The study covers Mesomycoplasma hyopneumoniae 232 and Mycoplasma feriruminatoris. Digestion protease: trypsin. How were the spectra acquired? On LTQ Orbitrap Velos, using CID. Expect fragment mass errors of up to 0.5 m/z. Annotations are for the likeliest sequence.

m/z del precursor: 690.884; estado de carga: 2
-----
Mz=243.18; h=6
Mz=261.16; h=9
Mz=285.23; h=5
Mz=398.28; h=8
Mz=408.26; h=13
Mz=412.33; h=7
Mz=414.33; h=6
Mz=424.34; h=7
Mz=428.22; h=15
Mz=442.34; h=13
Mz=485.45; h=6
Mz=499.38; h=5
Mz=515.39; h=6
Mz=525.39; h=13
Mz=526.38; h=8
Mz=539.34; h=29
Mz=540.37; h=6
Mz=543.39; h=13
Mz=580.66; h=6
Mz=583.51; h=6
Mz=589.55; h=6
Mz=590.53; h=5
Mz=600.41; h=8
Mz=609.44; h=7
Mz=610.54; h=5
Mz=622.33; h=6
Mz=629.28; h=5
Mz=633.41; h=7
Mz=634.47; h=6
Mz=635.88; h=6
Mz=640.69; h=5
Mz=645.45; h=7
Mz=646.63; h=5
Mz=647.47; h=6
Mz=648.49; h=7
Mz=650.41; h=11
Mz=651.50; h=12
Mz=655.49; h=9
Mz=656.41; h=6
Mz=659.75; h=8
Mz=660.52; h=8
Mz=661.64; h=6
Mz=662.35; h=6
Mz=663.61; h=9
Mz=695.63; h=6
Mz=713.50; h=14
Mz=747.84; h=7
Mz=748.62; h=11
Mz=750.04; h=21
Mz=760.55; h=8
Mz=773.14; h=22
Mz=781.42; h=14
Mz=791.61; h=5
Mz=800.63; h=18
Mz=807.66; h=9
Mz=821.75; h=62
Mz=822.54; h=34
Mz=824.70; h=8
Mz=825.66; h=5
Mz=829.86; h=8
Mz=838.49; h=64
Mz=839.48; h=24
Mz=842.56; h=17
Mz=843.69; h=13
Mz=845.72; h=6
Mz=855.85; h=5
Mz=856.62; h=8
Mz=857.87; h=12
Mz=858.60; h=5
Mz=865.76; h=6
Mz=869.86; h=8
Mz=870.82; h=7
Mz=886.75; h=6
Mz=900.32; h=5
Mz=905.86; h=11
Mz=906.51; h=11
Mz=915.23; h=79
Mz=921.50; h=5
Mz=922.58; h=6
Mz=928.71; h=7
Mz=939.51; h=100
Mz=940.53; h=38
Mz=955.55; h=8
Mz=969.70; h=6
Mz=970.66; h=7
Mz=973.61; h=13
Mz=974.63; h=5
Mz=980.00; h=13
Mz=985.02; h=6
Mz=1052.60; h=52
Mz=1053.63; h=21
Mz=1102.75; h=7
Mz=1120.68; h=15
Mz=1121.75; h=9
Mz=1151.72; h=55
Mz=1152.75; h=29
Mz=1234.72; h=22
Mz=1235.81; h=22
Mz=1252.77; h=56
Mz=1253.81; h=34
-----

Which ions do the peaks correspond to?
- 939.51: y8
- 838.49: y7
- 1252.77: y11
- 1151.72: y10
- 1052.60: y9
- 940.53: y8 isotope
- 1253.81: y11 isotope
- 1152.75: y10 isotope
- 539.34: y4
- 839.48: y7 isotope
- 1234.72: b11
- 1053.63: y9 isotope
- 842.56: b8
- 1120.68: b10
- 713.50: b7
- 781.42: y6
- 973.61: b9
- 543.39: b5
- 408.26: y3
- 525.39: b5-H2O
- 442.34: b4
- 650.41: y5-H2O
- 261.16: y2
- 1121.75: b10 isotope
- 600.41: b6
- 955.55: b9-H2O
- 424.34: b4-H2O
- 1102.75: b10-H2O
- 540.37: y4 isotope
- 922.58: y8-NH3
- 583.51: b6-NH3
- 243.18: y2-H2O
- 515.39: a5
- 414.33: a4
- 974.63: b9 isotope
- 921.50: y8-H2O

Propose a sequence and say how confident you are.
KTVITGIEMFNK (confident, 99%)